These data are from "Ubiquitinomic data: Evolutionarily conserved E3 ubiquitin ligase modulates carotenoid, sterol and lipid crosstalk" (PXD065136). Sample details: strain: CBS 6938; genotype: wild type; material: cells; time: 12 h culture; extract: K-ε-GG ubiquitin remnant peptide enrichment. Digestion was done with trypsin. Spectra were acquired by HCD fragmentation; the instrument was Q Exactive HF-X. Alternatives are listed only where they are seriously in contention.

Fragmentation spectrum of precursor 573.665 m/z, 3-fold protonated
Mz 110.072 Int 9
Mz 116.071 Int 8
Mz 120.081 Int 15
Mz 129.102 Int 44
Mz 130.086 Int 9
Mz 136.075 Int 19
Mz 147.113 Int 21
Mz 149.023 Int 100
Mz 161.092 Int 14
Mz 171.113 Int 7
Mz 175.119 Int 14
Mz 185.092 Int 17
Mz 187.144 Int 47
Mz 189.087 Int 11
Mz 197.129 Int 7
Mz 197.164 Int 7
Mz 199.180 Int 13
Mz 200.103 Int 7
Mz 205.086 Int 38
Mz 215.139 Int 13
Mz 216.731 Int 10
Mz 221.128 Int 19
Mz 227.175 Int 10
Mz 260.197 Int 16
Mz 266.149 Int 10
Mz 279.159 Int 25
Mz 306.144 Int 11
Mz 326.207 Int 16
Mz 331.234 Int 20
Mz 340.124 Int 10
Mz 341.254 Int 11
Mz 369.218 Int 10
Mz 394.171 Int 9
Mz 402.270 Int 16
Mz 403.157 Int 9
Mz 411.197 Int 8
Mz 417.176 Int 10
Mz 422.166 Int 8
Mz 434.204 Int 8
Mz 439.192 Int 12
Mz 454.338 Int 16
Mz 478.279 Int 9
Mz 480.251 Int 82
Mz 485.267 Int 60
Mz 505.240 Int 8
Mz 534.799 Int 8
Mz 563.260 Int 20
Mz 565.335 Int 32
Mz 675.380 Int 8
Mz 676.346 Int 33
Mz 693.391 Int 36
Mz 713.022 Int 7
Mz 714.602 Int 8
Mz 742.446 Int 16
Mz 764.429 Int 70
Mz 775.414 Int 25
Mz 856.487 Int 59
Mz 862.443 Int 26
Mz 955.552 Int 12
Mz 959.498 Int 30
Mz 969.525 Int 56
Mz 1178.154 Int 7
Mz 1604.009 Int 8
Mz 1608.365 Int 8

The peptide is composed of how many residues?
The peptide is 17 residues long.

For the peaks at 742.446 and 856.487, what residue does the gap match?
Gap of 114.041 observed, consistent with residue mass 114.043 for asparagine (N).

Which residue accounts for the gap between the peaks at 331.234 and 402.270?
Gap of 71.036 observed, consistent with residue mass 71.037 for alanine (A).

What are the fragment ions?
147.113	y1
260.197	y2
331.234	y3
402.270	y4
565.335	y5
693.391	y6
764.429	y7
341.254	b3
454.338	b4
742.446	b8
856.487	b9
955.552	b10
478.279	b10^2+
129.102	y1-H2O
130.086	y1-NH3
306.144	YAA internal
434.204	AQYA internal
136.075	imm. Y

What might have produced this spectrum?
KVLISGSGNVAQYAALK - 99%

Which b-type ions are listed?
b3, b4, b8, b9 and b10.

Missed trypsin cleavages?
Cleavage was missed after K1, for a total of 1.